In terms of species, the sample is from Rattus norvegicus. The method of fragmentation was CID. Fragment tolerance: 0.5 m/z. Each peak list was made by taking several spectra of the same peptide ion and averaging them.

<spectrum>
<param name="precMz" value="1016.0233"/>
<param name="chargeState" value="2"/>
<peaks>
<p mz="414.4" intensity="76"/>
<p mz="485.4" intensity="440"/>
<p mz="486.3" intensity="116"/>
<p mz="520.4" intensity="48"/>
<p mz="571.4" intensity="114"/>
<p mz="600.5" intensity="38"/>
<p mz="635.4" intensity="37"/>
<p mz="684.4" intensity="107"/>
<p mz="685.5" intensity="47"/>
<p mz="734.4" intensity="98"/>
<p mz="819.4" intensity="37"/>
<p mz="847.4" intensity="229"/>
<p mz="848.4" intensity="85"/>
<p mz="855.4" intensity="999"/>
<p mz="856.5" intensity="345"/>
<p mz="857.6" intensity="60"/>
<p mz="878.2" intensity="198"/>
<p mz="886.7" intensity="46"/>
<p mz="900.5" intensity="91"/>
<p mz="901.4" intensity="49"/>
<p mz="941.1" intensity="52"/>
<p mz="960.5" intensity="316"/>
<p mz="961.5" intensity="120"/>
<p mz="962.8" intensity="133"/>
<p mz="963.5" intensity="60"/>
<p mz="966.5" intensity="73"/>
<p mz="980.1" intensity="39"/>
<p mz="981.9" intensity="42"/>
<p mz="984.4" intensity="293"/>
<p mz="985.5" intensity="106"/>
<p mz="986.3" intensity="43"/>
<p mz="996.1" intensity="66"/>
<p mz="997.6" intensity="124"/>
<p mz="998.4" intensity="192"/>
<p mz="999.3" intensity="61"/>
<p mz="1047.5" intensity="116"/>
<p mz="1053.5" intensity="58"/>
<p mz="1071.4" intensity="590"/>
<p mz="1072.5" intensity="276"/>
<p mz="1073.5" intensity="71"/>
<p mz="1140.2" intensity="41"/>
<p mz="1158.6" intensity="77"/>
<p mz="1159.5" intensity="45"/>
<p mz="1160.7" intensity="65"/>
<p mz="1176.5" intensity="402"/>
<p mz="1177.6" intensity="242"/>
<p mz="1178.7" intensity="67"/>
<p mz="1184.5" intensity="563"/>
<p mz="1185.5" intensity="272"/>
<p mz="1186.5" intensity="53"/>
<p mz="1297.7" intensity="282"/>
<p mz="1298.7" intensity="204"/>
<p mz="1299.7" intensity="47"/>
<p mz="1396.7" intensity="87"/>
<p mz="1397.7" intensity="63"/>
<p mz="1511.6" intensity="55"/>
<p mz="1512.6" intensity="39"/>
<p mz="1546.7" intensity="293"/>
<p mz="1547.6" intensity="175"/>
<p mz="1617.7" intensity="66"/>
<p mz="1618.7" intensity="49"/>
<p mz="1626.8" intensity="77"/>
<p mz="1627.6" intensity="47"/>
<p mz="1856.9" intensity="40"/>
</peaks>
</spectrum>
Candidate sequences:
1. YIKDDVILSEPSADAPAAR [0.99]
Formula: C89H143N23O31
Calculated monoisotopic mass: 2030.0320 Da
Matched intensity: 80%
Protein match: Integral membrane protein 2B (Itm2b, Q5XIE8)
Position in protein: 93-111
Species: Rattus norvegicus
Fragment assignments:
* 485.4 = y5
* 486.3 = y5 isotope
* 520.4 = b4
* 635.4 = b5
* 734.4 = b6
* 819.4 = a7
* 847.4 = b7
* 848.4 = b7 isotope
* 855.4 = y9
* 856.5 = y9 isotope
* 878.2 = y17++
* 960.5 = b8
* 961.5 = b8 isotope
* 966.5 = y10-H2O
* 984.4 = y10
* 985.5 = y10 isotope
* 1047.5 = b9
* 1053.5 = y11-H2O
* 1071.4 = y11
* 1072.5 = y11 isotope
* 1158.6 = b10-H2O
* 1176.5 = b10
* 1177.6 = b10 isotope
* 1184.5 = y12
* 1185.5 = y12 isotope
* 1297.7 = y13
* 1298.7 = y13 isotope
* 1396.7 = y14
* 1397.7 = y14 isotope
* 1511.6 = y15
* 1512.6 = y15 isotope
* 1546.7 = b14
* 1547.6 = b14 isotope
* 1617.7 = b15
* 1618.7 = b15 isotope
* 1626.8 = y16
* 1856.9 = b18